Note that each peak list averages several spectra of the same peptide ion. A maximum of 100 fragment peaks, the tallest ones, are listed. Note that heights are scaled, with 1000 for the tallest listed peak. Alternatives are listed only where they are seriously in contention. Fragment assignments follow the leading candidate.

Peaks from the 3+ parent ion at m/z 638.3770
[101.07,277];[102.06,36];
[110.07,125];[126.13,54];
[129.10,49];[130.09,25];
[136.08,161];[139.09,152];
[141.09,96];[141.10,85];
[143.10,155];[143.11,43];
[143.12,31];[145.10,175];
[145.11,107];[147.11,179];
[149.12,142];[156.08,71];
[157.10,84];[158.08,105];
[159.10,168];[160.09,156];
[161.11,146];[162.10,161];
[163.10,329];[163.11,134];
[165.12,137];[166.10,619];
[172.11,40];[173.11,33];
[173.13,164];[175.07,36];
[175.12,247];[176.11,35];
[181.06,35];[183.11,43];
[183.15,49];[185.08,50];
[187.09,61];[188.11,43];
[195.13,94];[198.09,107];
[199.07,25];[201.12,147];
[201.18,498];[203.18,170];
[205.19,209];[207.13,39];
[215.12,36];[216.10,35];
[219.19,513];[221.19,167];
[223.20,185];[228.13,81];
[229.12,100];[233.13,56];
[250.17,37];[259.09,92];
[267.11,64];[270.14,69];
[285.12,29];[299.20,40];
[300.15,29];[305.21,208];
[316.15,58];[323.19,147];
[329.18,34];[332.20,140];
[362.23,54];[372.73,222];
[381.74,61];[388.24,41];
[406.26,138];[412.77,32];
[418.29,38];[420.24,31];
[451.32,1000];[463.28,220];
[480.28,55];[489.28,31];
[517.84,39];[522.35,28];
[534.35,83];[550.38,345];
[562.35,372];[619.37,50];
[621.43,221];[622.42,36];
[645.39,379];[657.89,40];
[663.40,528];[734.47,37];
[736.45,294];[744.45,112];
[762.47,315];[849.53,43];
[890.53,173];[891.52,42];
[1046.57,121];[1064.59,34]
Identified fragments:
451.32 y1 +K(+304.21)
550.38 y2 +V
621.43 y3 +A
736.45 y4 +D
849.53 y5 +L
406.26 b1 +(+304.21)-T
463.28 b2 +G
562.35 b3 +V
663.40 b4 +T
762.47 b5 +V
890.53 b6 +Q
1064.59 b8 +SS
645.39 b4-H2O
744.45 b5-H2O
1046.57 b8-H2O
534.35 a3
734.47 a5
300.15 int. LDA
316.15 int. SLD
329.18 int. TVQ
101.07 Q immonium
305.21 cleaved tag
622.42 y3 M+1
891.52 b6 M+1
Assignment: (+304.21)-TGVTVQSSLDAVK(+304.21) (99%)
Modified residues: an iTRAQ 8-plex tag on the N-terminus and an iTRAQ 8-plex tag on K13; Chemical formula: C69[13C]14H145N21[15N]2O27; Bond coverage: 11 of 12; Protein match: 4-hydroxy-tetrahydrodipicolinate reductase (dapB, P04036); Taxon: Escherichia coli; Stretches of unproven order: none

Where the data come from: Sample organism: Escherichia coli. Precursor fragmentation: HCD.